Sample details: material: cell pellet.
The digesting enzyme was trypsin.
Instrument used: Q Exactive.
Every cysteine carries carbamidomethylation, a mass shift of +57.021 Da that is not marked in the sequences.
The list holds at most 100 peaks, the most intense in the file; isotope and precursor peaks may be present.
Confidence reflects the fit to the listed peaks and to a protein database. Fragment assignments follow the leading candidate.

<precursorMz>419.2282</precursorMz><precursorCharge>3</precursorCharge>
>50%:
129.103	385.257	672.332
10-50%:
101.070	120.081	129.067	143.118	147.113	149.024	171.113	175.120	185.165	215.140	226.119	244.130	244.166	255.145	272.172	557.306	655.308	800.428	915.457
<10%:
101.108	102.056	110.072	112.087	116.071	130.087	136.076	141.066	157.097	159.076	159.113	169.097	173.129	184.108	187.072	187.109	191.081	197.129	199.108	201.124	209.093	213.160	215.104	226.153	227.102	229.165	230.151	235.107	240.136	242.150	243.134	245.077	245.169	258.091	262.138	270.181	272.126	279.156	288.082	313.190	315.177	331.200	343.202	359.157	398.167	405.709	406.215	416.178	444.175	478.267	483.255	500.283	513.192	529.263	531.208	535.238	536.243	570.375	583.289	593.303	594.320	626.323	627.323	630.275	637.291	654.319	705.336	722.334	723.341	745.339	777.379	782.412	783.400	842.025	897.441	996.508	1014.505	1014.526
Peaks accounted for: 175.120 -> y1; 272.172 -> y2; 385.257 -> y3; 500.283 -> y4; 557.306 -> y5; 279.156 -> y5^2; 672.332 -> y6; 800.428 -> y7; 915.457 -> y8; 1014.526 -> y9; 129.067 -> b2; 242.150 -> b3; 255.145 -> y2-17; 483.255 -> y4-17; 654.319 -> y6-18; 655.308 -> y6-17; 782.412 -> y7-18; 783.400 -> y7-17; 897.441 -> y8-18; 996.508 -> y9-18; 101.070 -> a2; 143.118 -> internal GL-28; 171.113 -> internal GL; 185.165 -> internal LV-28; 187.109 -> internal VD-28; 213.160 -> internal LV; 215.104 -> internal VD; 244.130 -> internal DK; 270.181 -> internal GLV; 288.082 -> internal DGD; 343.202 -> internal VDK; 359.157 -> internal DKD; 416.178 -> internal DKDG; 101.108 -> immonium K; 112.087 -> immonium R-17
Interpretation: AGLVDKDGDIPR (near certain)
Modified residues: none; Calculated monoisotopic mass: 1254.6568 Da; Bonds covered: 10 of 11; Precursor neutral mass: 1254.663 Da